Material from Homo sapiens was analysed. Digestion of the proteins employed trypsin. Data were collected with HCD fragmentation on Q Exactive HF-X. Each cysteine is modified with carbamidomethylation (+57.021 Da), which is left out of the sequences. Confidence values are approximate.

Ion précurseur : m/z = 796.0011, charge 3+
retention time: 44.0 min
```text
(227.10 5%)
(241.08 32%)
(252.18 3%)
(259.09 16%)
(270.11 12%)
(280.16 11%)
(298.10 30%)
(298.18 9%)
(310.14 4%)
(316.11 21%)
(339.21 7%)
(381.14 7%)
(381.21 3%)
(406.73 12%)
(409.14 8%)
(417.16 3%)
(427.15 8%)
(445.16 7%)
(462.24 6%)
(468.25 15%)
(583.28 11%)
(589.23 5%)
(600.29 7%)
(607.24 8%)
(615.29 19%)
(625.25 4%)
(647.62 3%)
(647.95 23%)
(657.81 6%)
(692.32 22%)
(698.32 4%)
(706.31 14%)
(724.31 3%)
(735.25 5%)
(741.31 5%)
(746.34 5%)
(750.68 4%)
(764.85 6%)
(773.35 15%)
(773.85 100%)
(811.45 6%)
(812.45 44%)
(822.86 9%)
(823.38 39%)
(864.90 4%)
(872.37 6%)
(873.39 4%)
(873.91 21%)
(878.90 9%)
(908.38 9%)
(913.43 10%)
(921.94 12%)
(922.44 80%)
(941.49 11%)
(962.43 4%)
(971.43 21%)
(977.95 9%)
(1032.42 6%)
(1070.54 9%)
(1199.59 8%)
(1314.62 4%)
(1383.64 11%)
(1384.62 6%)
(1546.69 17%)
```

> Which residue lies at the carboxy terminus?
Arginine (R)

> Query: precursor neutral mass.
By the relation M = (m/z − 1.00728) × 3, M is 2384.981 Da.

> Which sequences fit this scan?
* EGEEPTVYS(+79.97)DEEEPK(+4.03)DESAR(+6.02) (very strong)

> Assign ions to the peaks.
y2 +AR(+6.02) 252.18
y3 +S 339.21
y4 +E 468.25
y5 +D 583.28
y7 +PK(+4.03) 812.45
y7++ 406.73
y8 +E 941.49
y9 +E 1070.54
y10 +E 1199.59
y10++ 600.29
y11 +D 1314.62
y11++ 657.81
y12++ +S(+79.97) 741.31
y14++ +VY 872.37
y16++ +PT 971.43
b3 +EGE 316.11
b4 +E 445.16
y8-H2O++ 462.24
y12-H3PO4 1383.64
y12-H3PO4++ 692.32
y13-H3PO4 1546.69
y13-H3PO4++ 773.85
y14-H3PO4++ 823.38
y15-H3PO4++ 873.91
y16-H3PO4++ 922.44
y16-H2O++ 962.43
b3-H2O 298.10
b4-H2O 427.15
b6-H2O 625.25
b7-H2O 724.31
a4 417.16
int EP 227.10
int EE-H2O 241.08
int EE 259.09
int PTV-H2O 280.16
int PTV 298.18

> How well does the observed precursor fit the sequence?
A theoretical m/z of 795.9999 puts the error at +1.5 ppm.